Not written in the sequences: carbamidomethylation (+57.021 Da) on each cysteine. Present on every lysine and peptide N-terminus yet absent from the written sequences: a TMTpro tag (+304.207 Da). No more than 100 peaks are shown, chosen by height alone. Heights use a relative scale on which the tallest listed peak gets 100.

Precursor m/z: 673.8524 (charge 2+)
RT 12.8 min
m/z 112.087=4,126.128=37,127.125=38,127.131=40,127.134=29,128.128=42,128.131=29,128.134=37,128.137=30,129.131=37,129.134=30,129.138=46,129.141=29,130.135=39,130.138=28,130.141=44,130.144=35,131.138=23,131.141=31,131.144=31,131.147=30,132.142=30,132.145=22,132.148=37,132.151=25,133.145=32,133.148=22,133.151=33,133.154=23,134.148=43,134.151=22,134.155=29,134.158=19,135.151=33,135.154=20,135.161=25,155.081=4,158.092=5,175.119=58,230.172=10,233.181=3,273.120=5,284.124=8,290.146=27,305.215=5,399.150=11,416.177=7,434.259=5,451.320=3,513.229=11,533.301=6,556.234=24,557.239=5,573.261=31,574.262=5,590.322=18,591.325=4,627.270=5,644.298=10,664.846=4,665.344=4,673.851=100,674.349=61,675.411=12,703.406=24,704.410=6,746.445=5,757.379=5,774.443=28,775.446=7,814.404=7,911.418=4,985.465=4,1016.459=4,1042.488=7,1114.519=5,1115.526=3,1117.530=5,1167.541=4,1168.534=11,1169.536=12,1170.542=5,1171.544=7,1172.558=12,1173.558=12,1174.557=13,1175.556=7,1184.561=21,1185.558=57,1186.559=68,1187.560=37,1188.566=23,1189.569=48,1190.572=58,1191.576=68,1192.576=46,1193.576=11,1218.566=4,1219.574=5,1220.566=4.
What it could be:
1. GGNGLAPGEDR - 99%
Modifications: only the fixed ones; Precursor mass error: -0.6 ppm; Explained intensity: 73%; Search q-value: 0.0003; Protein: N-acetylgalactosaminyltransferase 7 (GALNT7, Q86SF2); Residues: 55-65; Organism: Homo sapiens; Precursor neutral mass: 1345.690 Da; Residues the ladder does not order: G2-N3, P7-E9
Fragment ions: 112.087 imm(R-NH3), 126.128 tag reporter, 127.125 tag reporter, 127.131 tag reporter, 127.134 tag reporter, 128.128 tag reporter, 128.131 tag reporter, 128.134 tag reporter, 128.137 tag reporter, 129.131 tag reporter, 129.134 tag reporter, 129.138 tag reporter, 129.141 tag reporter, 130.135 tag reporter, 130.138 tag reporter, 130.141 tag reporter, 130.144 tag reporter, 131.138 tag reporter, 131.141 tag reporter, 131.144 tag reporter, 131.147 tag reporter, 132.142 tag reporter, 132.145 tag reporter, 132.148 tag reporter, 132.151 tag reporter, 133.145 tag reporter, 133.148 tag reporter, 133.151 tag reporter, 133.154 tag reporter, 134.148 tag reporter, 134.151 tag reporter, 134.155 tag reporter, 134.158 tag reporter, 135.151 tag reporter, 135.154 tag reporter, 135.161 tag reporter, 158.092 y1-NH3, 175.119 y1, 273.120 y2-NH3, 284.124 int PGE, 290.146 y2, 305.215 tag ion, 399.150 int PGED, 533.301 b3, 556.234 y5-NH3, 557.239 y5-NH3 isotope, 573.261 y5, 574.262 y5 isotope, 590.322 b4, 591.325 b4 isotope, 627.270 y6-NH3, 644.298 y6, 664.846 p-H2O 2+, 665.344 p-NH3 2+, 673.851 p 2+, 674.349 p 2+ isotope, 675.411 a5, 703.406 b5, 704.410 b5 isotope, 746.445 a6, 757.379 y7, 774.443 b6, 775.446 b6 isotope, 814.404 y8, 911.418 y9-NH3, 985.465 y10

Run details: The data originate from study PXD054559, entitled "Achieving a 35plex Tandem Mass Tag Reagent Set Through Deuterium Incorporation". Origin (species): Homo sapiens. Sample conditions: material: cells. enzyme=trypsin. Fragmentation method: HCD.